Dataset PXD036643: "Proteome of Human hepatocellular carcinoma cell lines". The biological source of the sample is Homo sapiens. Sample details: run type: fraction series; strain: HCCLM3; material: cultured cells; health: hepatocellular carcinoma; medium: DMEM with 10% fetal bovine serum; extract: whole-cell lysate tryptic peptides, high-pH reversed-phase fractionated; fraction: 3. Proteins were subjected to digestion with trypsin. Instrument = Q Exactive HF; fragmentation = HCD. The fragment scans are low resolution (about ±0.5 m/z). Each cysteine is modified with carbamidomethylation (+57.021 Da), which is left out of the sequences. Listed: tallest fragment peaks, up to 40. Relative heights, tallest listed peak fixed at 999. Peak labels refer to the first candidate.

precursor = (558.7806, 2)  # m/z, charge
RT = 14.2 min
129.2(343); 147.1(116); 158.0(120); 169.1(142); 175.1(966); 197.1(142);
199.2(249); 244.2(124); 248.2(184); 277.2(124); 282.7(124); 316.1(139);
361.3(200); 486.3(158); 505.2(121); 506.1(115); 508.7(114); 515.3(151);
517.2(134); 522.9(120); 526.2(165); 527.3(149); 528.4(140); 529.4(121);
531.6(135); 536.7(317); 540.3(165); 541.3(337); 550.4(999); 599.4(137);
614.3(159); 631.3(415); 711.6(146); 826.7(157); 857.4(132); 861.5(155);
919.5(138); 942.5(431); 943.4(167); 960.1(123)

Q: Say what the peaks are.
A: 175.1 y_1 | 486.3 y_4 | 861.5 y_7 | 517.2 b_4 | 631.3 b_5 | 942.5 b_8 | 158.0 y_1-NH3 | 614.3 b_5-NH3 | 129.2 a_1

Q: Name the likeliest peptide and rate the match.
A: RVCTNPVDR
Assignment confidence: secure
Other contenders: -

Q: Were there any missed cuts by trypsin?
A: Yes; the enzyme missed 1, after R1.

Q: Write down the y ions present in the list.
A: y1, y4 and y7.

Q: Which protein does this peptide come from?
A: General transcription factor 3C polypeptide 5 (GTF3C5, Q9Y5Q8), residues 240 to 248.